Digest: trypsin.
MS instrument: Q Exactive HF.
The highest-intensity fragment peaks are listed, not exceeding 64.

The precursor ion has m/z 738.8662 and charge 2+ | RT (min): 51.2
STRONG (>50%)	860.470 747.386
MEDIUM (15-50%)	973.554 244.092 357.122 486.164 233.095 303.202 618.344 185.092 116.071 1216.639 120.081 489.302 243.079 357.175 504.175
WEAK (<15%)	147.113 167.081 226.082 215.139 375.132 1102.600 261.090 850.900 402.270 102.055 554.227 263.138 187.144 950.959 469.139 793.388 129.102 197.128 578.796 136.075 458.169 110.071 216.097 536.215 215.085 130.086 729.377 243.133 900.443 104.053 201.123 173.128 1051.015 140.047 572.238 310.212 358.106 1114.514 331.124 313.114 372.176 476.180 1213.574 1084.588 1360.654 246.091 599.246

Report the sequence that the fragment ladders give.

The precursor ion at m/z 738.8662 carries charge 2+, so its neutral mass is 1475.718 Da.

Here is the y series, read from the C-terminus and starting from water plus a proton (19.018):
y1 147.113: +128.095 = K
y? 303.202: +156.089 = a gap that could be R, or G + V
y? 402.270: +99.068 = V
y? 489.302: +87.032 = S
y? 618.344: +129.042 = E
y? 747.386: +129.042 = E
y? 860.470: +113.084 = L/I
y? 973.554: +113.084 = L/I
y? 1102.600: +129.046 = E
y? 1216.639: +114.039 = N
The gap from the last y ion to the whole peptide (MH+) is 260.09, which corresponds to a gap that could be E + M

b series, reading in from the N-terminus, initial value a proton (1.007):
b2 261.090: +260.083 = a gap that could be E + M
b3 375.132: +114.042 = N
b4 504.175: +129.043 = E

These steps get as far as {260.083}NELLEESV{156.089}K, leaving the gaps open. Read L as L or I.

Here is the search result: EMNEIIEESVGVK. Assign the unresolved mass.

260.083: EM, 260.083 by calculation
156.089: GV, 156.090 by calculation
Calculated mass 1475.718 Da; observed 1475.718 Da.

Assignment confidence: secure
What each peak is:
- 147.113: y1 +K
- 303.202: y3 +GV
- 402.270: y4 +V
- 489.302: y5 +S
- 618.344: y6 +E
- 747.386: y7 +E
- 860.470: y8 +I
- 973.554: y9 +I
- 1102.600: y10 +E
- 1216.639: y11 +N
- 261.090: b2 +EM
- 375.132: b3 +N
- 504.175: b4 +E
- 129.102: y1-H2O
- 130.086: y1-NH3
- 729.377: y7-H2O
- 1084.588: y10-H2O
- 243.079: b2-H2O
- 357.122: b3-H2O
- 358.106: b3-NH3
- 486.164: b4-H2O
- 599.246: b5-H2O
- 102.055: a1
- 233.095: a2
- 476.180: a4
- 215.139: EI-CO internal
- 216.097: NE-CO internal
- 226.082: NE-H2O internal
- 243.133: EI internal
- 244.092: NE internal
- 246.091: MN internal
- 357.175: NEI internal
- 372.176: IEE internal
- 104.053: imm M